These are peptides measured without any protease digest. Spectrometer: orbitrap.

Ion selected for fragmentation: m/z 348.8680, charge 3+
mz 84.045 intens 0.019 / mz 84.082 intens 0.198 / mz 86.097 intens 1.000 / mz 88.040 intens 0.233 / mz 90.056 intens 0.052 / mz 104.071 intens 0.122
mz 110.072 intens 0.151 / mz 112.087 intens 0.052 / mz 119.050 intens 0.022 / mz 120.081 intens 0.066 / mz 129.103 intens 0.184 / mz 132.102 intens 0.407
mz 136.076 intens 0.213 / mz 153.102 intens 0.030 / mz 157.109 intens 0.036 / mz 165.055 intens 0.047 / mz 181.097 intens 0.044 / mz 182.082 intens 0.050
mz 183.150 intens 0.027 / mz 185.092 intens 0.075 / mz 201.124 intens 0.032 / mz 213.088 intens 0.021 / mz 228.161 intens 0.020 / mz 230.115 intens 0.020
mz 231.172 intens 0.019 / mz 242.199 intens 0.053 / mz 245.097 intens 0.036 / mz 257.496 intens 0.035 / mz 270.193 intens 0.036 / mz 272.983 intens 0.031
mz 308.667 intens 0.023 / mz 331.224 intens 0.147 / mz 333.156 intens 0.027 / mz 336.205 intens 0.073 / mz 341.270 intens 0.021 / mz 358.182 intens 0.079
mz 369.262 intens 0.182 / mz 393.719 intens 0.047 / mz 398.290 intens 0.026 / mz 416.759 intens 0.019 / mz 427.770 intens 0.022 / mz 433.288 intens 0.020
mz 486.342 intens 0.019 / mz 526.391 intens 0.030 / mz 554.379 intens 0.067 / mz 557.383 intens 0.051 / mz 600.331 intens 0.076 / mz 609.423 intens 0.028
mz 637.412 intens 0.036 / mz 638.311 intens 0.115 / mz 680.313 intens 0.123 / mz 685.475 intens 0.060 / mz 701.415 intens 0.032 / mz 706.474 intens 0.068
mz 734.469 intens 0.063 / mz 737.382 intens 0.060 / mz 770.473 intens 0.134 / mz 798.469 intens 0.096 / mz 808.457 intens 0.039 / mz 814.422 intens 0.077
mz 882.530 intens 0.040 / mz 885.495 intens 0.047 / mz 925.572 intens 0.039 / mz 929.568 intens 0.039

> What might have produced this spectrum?
DPM[Oxidation]KARVVL
Estimated confidence: very high
Other contenders: none found

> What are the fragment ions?
86.097 [L/I immonium] | 132.102 [y(1)] | 88.040 [a(1)] | 84.082 [K-NH3 immonium] | 358.182 [b(6) 2+] | 814.422 [b(7)] | 600.331 [int(PM[Oxidation]KAR)] | 185.092 [a(2)] | 685.475 [y(6)] | 112.087 [R-NH3 immonium] | 557.383 [y(5)] | 929.568 [y(8)] | 213.088 [b(2)] | 486.342 [y(4)] | 231.172 [y(2)] | 416.759 [y(7) 2+]

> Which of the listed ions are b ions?
b2, b6 and b7.

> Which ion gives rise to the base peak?
The identity of the m/z 86.097 peak is L/I immonium: the immonium ion of leucine or isoleucine.